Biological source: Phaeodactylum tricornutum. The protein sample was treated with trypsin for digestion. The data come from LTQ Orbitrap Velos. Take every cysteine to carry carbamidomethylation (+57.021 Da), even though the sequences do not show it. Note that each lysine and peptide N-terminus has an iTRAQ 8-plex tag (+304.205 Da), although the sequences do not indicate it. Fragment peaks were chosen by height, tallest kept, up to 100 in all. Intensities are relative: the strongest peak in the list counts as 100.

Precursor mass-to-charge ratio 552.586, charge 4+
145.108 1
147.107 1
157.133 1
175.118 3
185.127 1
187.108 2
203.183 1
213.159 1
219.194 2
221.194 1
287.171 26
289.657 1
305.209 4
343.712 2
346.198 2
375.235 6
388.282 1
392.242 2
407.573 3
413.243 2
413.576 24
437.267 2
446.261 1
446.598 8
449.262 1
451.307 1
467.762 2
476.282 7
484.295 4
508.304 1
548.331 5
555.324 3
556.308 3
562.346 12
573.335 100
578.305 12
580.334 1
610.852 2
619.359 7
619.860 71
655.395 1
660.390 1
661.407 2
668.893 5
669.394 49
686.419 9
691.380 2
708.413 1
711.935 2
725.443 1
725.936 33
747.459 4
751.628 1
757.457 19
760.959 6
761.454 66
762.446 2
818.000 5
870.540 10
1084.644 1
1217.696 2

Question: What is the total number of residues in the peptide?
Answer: Number of residues: 15.

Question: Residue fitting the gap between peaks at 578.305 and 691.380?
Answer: Difference 113.075, in line with leucine or isoleucine (L/I) (residue mass 113.084).

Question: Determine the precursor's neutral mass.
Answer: 2206.315 Da, the result of (m/z minus 1.00728) times 4.

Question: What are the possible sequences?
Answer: SGELKDVLAIPTSIR, secure

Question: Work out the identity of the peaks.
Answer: [(573.335, "y(5)"), (619.860, "b(6)^2"), (761.454, "b(9)^2"), (669.394, "b(7)^2"), (725.936, "b(8)^2"), (287.171, "y(5)^2"), (757.457, "y(7)"), (578.305, "b(3)"), (562.346, "b(5)^2"), (870.540, "y(8)"), (686.419, "y(6)"), (476.282, "y(4)"), (375.235, "y(3)"), (548.331, "p-NH3^4"), (818.000, "b(10)^2"), (305.209, "cleaved tag"), (556.308, "y(5)-NH3"), (175.118, "y(1)"), (555.324, "y(5)-H2O"), (610.852, "b(6)-H2O^2"), (392.242, "b(1)"), (343.712, "y(6)^2"), (691.380, "b(4)"), (1084.644, "y(10)"), (157.133, "internal LA-CO"), (449.262, "b(2)"), (185.127, "internal LA"), (660.390, "b(7)-H2O^2"), (213.159, "internal VL")]

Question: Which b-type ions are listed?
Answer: b1, b2, b3, b4, b5, b6, b7, b8, b9 and b10.

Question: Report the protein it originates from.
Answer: ribose-5-phosphate isomerase (PTTT1_LOCUS7444, A0A8J9TF24), residues 91 to 105.